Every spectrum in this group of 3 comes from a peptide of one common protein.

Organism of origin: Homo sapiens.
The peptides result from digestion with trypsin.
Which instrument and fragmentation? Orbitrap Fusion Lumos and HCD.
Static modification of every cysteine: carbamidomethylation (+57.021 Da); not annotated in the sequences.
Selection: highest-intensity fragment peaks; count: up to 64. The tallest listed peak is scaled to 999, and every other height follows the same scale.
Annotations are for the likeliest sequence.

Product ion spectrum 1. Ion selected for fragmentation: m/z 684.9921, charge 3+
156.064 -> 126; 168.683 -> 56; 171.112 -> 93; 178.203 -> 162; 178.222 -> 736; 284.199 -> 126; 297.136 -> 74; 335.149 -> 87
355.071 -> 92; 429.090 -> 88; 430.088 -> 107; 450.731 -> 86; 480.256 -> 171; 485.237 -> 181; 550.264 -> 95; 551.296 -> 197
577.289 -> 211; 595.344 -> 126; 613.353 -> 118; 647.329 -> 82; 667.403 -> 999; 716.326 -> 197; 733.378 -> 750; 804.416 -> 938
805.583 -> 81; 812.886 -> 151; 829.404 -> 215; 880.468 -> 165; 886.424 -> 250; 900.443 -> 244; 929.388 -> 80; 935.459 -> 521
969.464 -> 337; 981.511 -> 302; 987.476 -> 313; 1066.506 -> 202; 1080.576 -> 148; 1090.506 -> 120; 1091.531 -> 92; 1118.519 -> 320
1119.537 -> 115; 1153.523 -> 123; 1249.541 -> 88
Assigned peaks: y2 (335.15); b8^2 (450.73); b9-H2O^2 (485.24); y3 (577.29); b6 (716.33); y5 (733.38); y6 (804.42); b7 (829.40); b8 (900.44); y7 (935.46); y16^2 (969.46); b9 (987.48); y8 (1066.51); b10 (1118.52); y9 (1153.52); b11 (1249.54)
Leading candidate: DSRDELLASMMAGVK(gg)CR
Probability: 0.99

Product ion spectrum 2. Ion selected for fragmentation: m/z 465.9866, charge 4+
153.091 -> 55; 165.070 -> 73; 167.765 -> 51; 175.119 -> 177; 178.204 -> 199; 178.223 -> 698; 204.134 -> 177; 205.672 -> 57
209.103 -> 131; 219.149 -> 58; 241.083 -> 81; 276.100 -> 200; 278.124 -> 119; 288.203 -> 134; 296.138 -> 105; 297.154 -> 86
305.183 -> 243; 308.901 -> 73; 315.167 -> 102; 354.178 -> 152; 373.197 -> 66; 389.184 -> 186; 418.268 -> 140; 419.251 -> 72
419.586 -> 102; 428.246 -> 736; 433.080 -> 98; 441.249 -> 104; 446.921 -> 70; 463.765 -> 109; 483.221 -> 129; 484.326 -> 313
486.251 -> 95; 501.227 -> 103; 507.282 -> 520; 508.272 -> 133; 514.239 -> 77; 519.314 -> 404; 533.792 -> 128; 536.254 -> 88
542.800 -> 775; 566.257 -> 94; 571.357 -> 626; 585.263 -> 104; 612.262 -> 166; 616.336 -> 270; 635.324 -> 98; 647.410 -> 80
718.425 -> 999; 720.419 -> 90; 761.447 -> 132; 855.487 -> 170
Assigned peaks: y1 (175.12); internal-AH (209.10); internal-SAH-H2O (278.12); y2 (288.20); internal-SAH (296.14); b2-H2O (354.18); y7^2 (428.25); y8^2 (463.77); b3-H2O (483.22); y4 (484.33); b3 (501.23); y9^2 (507.28); y10-H2O^2 (533.79); y10^2 (542.80); y5 (571.36); b4-H2O (612.26); y11^2 (616.34); y6 (718.43); y7 (855.49)
Leading candidate: EK(gg)EEFASAHFSPVLR
Probability: 0.99

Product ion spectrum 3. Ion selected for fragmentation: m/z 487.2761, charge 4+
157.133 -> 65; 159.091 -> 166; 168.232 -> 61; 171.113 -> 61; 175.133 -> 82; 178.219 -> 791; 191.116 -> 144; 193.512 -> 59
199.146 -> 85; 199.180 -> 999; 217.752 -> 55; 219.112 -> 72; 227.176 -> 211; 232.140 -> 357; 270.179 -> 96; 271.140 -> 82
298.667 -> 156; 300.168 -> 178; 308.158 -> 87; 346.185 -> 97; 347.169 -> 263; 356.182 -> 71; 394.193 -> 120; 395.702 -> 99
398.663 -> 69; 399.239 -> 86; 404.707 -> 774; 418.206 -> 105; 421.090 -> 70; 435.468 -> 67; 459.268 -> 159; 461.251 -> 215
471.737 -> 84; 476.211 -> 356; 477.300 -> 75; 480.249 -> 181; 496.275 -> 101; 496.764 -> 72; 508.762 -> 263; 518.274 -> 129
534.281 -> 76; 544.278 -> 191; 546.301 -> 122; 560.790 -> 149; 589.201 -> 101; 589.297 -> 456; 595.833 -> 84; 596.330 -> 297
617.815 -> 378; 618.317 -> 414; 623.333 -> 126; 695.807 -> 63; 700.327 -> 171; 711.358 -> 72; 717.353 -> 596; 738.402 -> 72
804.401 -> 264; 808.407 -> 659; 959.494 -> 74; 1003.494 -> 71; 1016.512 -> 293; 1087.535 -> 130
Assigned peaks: y5^2 (298.67); y3 (346.19); y6-H2O^2 (347.17); y6^2 (356.18); y7-H2O^2 (395.70); y7^2 (404.71); y4 (459.27); y8^2 (461.25); b5-H2O (496.28); y9^2 (496.76); y10^2 (546.30); y11^2 (595.83); y5 (596.33); y6 (711.36); b6-H2O (738.40); y7 (808.41)
Leading candidate: ETLLGK(gg)VVALPDHLGNR
Probability: 0.99

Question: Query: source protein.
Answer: Telomere length regulation protein TEL2 homolog (TELO2, Q9Y4R8).

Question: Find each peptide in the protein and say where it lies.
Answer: EKEEFASAHFSPVLR (50-64), ETLLGKVVALPDHLGNR (154-170), DSRDELLASMMAGVKCR (378-394).

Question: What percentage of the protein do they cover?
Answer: 49 of 837 residues covered (6%).